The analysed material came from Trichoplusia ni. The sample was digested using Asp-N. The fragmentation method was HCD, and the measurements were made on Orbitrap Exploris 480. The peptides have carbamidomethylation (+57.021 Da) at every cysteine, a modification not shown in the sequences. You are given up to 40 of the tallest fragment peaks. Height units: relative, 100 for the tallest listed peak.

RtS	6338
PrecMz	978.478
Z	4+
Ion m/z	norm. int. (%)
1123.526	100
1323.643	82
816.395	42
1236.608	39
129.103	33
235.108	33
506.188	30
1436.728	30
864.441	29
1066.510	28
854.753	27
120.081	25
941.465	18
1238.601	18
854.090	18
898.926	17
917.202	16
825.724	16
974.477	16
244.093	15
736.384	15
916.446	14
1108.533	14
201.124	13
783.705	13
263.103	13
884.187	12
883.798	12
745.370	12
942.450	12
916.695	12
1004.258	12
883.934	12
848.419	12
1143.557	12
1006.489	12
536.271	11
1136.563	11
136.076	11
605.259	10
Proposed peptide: DFQDVKFFENRANGQSKGFCVISLGSDQSIRMVM
Estimated probability: 90%
Chemical formula: C169H264N48O53S3 | Monoisotopic mass: 3909.8600 Da | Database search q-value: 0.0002 | Protein match: Cleavage and polyadenylation specificity factor subunit 6 (LOC113500207, A0A7E5W943) | Taxon: Trichoplusia ni | Measured neutral mass: 3909.883 Da | Residues whose order the peaks leave open: D1-F2, Q3-D4, K6-Q15, G18-F19, C20-V21, S26-D27, S29-I30, R31-M34
Assigned peaks: immonium F = 120.081; internal-IS = 201.124; a2 = 235.108; internal-QD = 244.093; b2 = 263.103; b4 = 506.188; y4 = 536.271; b5 = 605.259; y6 = 736.384; b21^3 = 825.724; y15^2 = 848.419; y7 = 864.441; b15^2 = 898.926; y17-H2O^2 = 941.465; b16^2 = 942.450; b17^2 = 1006.489; y9 = 1066.510; b19^2 = 1108.533; y10 = 1123.526; y11 = 1236.608; y12 = 1323.643; y13 = 1436.728